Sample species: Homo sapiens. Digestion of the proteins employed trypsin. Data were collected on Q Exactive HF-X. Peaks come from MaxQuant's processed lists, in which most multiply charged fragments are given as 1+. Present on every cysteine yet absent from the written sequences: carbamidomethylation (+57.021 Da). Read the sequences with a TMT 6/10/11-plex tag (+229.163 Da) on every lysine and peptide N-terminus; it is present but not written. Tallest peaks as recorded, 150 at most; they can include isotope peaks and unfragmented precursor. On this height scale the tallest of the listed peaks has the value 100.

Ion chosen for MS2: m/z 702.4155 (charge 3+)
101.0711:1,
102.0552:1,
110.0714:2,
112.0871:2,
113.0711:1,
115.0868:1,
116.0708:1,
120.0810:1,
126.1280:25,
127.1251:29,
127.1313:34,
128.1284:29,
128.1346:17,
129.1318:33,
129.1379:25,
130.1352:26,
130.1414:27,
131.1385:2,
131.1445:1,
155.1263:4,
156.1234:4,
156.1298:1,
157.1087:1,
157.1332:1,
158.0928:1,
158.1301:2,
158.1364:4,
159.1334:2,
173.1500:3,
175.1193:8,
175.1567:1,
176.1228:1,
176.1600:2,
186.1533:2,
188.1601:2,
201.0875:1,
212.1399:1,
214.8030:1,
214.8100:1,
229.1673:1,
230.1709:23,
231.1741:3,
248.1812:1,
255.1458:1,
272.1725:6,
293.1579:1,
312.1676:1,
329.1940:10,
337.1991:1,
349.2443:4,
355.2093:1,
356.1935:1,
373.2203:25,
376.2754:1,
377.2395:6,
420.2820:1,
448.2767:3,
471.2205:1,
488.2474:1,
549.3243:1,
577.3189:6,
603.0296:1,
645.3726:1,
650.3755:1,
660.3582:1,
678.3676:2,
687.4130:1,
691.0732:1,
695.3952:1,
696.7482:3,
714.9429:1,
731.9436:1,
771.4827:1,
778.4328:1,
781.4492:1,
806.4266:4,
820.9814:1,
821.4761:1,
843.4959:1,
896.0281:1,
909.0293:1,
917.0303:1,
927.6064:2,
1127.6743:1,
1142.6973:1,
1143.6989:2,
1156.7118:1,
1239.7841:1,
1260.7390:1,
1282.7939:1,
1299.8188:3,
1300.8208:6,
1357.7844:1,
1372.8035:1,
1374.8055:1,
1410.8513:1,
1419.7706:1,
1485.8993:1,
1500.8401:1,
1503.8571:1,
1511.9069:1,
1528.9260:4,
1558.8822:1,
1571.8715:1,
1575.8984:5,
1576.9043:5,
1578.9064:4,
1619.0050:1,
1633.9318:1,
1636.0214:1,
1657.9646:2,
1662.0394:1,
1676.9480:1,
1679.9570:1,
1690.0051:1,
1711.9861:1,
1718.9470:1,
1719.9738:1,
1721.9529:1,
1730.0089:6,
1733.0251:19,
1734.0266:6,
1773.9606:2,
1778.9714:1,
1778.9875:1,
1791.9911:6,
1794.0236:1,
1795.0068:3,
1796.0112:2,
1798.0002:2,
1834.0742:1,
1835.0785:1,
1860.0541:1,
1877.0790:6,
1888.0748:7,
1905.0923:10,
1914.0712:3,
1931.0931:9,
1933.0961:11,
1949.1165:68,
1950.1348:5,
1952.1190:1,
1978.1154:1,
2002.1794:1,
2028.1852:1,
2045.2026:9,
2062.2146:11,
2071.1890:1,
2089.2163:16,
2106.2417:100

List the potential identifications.
- FAETQPKKDTPR: 0.99

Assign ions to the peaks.
101.0711 immonium Q, 102.0552 immonium E, 112.0871 immonium R-NH3, 120.0810 immonium F, 126.1280 reporter ion, 127.1251 reporter ion, 127.1313 reporter ion, 128.1284 reporter ion, 128.1346 reporter ion, 129.1318 reporter ion, 129.1379 reporter ion, 130.1352 reporter ion, 130.1414 reporter ion, 131.1385 reporter ion, 131.1445 reporter ion, 157.1087 y1-H2O, 158.0928 y1-NH3, 175.1193 y1, 176.1228 y1 isotope, 230.1709 whole tag, 231.1741 whole tag isotope, 255.1458 y2-NH3, 272.1725 y2, 349.2443 a1, 355.2093 y3-H2O, 356.1935 y3-NH3, 373.2203 y3, 377.2395 b1, 420.2820 a2, 448.2767 b2, 471.2205 y4-NH3, 488.2474 y4, 549.3243 a3, 577.3189 b3, 650.3755 a4, 660.3582 b4-H2O, 678.3676 b4, 696.7482 prec-NH3 3+, 778.4328 a5, 806.4266 b5, 820.9814 y10-NH3 2+, 821.4761 y10-NH3 2+ isotope, 909.0293 b10-NH3 2+, 927.6064 PKKD internal, 1260.7390 b7, 1282.7939 y7-NH3, 1299.8188 y7, 1410.8513 y8-NH3, 1511.9069 y9-NH3, 1528.9260 y9, 1657.9646 y10, 1711.9861 y11-NH3, 1733.0251 b9, 1734.0266 b9 isotope, 1834.0742 b10, 1835.0785 b10 isotope

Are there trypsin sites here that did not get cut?
2, C-terminal to K7 and K8.